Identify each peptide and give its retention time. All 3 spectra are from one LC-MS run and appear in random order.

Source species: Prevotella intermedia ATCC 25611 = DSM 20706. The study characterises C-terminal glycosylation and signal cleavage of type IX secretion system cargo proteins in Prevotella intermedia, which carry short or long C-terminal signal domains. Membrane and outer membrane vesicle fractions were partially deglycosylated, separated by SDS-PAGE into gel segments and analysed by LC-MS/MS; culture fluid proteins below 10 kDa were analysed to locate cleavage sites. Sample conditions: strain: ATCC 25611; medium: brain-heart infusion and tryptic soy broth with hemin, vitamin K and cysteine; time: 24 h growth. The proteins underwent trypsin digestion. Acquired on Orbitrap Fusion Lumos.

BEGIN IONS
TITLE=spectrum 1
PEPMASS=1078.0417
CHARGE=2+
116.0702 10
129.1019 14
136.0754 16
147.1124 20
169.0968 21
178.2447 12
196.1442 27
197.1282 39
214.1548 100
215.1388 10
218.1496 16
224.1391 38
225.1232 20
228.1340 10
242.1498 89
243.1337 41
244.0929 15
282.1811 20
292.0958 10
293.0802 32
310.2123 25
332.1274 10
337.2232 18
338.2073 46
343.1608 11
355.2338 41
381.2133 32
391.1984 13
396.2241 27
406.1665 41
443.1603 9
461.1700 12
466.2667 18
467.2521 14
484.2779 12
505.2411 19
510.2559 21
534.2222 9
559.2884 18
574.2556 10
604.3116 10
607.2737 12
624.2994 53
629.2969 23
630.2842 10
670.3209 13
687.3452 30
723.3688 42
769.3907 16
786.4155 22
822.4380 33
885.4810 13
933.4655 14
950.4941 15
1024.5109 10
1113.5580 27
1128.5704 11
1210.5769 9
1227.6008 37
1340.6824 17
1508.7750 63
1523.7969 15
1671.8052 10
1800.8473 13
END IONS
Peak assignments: 214.1548 -> a2; 242.1498 -> b2; 1508.7750 -> y13; 624.2994 -> y5; 338.2073 -> b3-NH3; 723.3688 -> y6; 406.1665 -> int. IEM[+31.9898]; 243.1337 -> int. IE; 355.2338 -> b3; 224.1391 -> b2-H2O; 1227.6008 -> y10; 822.4380 -> y7; 381.2133 -> y3; 293.0802 -> int. EM[+31.9898]; 687.3452 -> int. PALNYQ; 396.2241 -> int. PALN; 1113.5580 -> y9; 629.2969 -> b5-H2O; 510.2559 -> y4; 169.0968 -> int. PA; 282.1811 -> int. PAL; 147.1124 -> y1; 225.1232 -> b2-NH3; 505.2411 -> int. NYQV; 337.2232 -> b3-H2O; 466.2667 -> b4-H2O; 559.2884 -> int. PALNY; 1340.6824 -> y11; 136.0754 -> immonium Y; 218.1496 -> y2; 950.4941 -> y8; 244.0929 -> int. NE; 933.4655 -> y8-NH3; 467.2521 -> b4-NH3; 129.1019 -> y1-H2O; 391.1984 -> int. LNY; 1800.8473 -> y15; 484.2779 -> b4; 461.1700 -> int. EM[+31.9898]PA; 607.2737 -> y5-NH3; 343.1608 -> int. VNE; 228.1340 -> int. LN; 630.2842 -> b5-NH3; 1671.8052 -> y14; 1024.5109 -> b9-H2O; 215.1388 -> int. IE-CO; 332.1274 -> int. M[+31.9898]PA; 1210.5769 -> y10-NH3
Candidate: QLIEM[+31.9898]PALNYQVVNEYAK - 90%
Elution time: 45.9 minutes

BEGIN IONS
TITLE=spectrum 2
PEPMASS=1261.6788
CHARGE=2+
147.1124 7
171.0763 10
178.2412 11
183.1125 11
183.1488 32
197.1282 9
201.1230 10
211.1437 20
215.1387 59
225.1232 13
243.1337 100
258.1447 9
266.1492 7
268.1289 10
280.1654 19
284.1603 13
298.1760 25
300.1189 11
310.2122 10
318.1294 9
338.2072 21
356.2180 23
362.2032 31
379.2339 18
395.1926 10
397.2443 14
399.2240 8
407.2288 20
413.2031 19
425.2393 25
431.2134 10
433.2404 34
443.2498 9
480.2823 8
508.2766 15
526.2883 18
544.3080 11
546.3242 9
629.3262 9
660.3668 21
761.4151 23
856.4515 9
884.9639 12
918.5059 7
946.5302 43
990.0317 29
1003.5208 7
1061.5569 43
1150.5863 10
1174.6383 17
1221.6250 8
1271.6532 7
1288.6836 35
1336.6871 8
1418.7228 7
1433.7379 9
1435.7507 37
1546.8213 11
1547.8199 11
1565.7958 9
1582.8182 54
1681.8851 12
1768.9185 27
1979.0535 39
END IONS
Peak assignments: 243.1337 -> b2; 215.1387 -> a2; 1582.8182 -> y13; 946.5302 -> y8; 1061.5569 -> y9; 1979.0535 -> y17; 1435.7507 -> y12; 1288.6836 -> y11; 433.2404 -> y4; 183.1488 -> int. PI-CO; 362.2032 -> y3; 990.0317 -> y17++; 1768.9185 -> y15; 425.2393 -> b4-H2O; 298.1760 -> int. PIS; 356.2180 -> b3; 761.4151 -> y7; 660.3668 -> y6; 338.2072 -> b3-H2O; 211.1437 -> int. PI; 280.1654 -> int. PIS-H2O; 526.2883 -> b5-H2O; 1174.6383 -> y10; 397.2443 -> int. PISV; 225.1232 -> b2-H2O; 884.9639 -> y15++; 1681.8851 -> y14; 183.1125 -> int. IS-H2O; 544.3080 -> int. PISVF; 201.1230 -> int. IS; 258.1447 -> y2-NH3; 1565.7958 -> y13-NH3; 546.3242 -> y5; 443.2498 -> b4; 399.2240 -> int. ISTP; 147.1124 -> y1; 1418.7228 -> y12-NH3; 1271.6532 -> y11-NH3
Candidate: ELISTPISVFFNIDK[+57.0215]TNIASQK - 90%
Elution time: 52.8 minutes

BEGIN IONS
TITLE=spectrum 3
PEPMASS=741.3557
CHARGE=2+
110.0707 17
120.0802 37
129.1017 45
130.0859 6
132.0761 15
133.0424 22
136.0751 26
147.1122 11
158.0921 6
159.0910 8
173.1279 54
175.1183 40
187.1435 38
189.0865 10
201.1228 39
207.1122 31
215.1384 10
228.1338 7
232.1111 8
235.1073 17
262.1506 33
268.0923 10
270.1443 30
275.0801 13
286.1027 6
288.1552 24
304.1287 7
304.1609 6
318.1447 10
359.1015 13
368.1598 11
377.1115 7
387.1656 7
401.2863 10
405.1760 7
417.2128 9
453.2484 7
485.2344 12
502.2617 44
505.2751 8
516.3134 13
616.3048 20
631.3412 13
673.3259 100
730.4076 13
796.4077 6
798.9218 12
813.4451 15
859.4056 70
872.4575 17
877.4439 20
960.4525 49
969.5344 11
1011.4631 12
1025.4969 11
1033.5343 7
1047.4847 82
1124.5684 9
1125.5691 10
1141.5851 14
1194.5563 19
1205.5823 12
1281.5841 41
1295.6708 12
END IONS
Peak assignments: 673.3259 -> y6; 1047.4847 -> y9; 859.4056 -> y7; 173.1279 -> a2; 960.4525 -> y8; 502.2617 -> y4; 1281.5841 -> y11; 175.1183 -> y1; 201.1228 -> b2; 120.0802 -> immonium F; 207.1122 -> int. SF-CO; 270.1443 -> b3-H2O; 288.1552 -> b3; 616.3048 -> y5; 1194.5563 -> y10; 235.1073 -> int. SF; 485.2344 -> y4-NH3; 189.0865 -> int. ST; 417.2128 -> b4-H2O; 159.0910 -> immonium W; 304.1609 -> y2; 158.0921 -> y1-NH3
Candidate: SLSFSTWGNPTER - 99%
Elution time: 40.1 minutes